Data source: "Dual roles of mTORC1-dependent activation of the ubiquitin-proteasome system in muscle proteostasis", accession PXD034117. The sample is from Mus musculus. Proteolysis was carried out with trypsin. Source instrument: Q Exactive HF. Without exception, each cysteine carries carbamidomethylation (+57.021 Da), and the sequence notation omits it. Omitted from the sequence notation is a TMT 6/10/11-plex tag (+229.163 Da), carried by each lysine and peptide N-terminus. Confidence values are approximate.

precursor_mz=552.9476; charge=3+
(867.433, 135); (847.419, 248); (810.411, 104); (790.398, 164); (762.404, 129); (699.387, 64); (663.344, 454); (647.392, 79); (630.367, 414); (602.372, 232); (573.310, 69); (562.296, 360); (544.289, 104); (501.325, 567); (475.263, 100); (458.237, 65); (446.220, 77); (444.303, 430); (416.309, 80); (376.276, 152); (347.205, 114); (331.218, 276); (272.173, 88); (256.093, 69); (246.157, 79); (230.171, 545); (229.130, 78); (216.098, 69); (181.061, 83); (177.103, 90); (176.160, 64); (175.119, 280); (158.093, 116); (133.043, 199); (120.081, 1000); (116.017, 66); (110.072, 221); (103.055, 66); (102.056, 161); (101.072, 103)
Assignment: TLGECGFTSQTAR (prob. 0.99)
Modifications: only the fixed ones | Precursor error: +4.2 ppm | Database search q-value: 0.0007 | Protein match: Elongin-B (Elob, P62869)
Fragment matches: Q immonium = 101.072, E immonium = 102.056, F immonium = 120.081, C(cam) immonium = 133.043, y1-NH3 = 158.093, y1 = 175.119, internal-SQ = 216.098, y2-NH3 = 229.130, intact tag = 230.171, y2 = 246.157, b1 = 331.218, y3 = 347.205, a2 = 416.309, b2 = 444.303, y4-NH3 = 458.237, y4 = 475.263, b3 = 501.325, y5-H2O = 544.289, y5 = 562.296, a4 = 602.372, b4 = 630.367, y6 = 663.344, a5 = 762.404, b5 = 790.398, y7 = 810.411, b6 = 847.419, y8 = 867.433